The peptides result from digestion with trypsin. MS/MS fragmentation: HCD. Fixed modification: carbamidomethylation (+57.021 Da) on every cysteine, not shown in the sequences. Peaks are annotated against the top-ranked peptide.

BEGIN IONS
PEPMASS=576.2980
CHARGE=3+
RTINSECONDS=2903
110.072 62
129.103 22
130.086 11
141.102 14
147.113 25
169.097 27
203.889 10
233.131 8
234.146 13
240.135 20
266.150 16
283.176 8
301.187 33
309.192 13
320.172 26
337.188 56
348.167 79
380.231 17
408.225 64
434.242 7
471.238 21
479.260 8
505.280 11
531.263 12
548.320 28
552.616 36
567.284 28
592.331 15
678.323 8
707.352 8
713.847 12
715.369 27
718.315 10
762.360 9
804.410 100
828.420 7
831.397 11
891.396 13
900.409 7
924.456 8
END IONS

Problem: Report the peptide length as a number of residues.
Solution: Peptide length = 15 residues.

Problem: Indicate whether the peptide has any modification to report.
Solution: Negative.

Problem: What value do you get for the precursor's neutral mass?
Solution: A neutral mass of 1725.872 Da follows from (m/z − 1.00728) × 3.

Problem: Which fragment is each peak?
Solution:
147.11	y1
301.19	y3
567.28	y5
715.37	y12++
828.42	y14++
552.62	y14+++
169.10	b2
924.46	b8
531.26	b9++
713.85	b12++
129.10	y1-H2O
130.09	y1-NH3
283.18	y3-H2O
141.10	a2
110.07	imm. H

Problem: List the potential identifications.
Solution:
- APEPRPEFHVHEPGK: very likely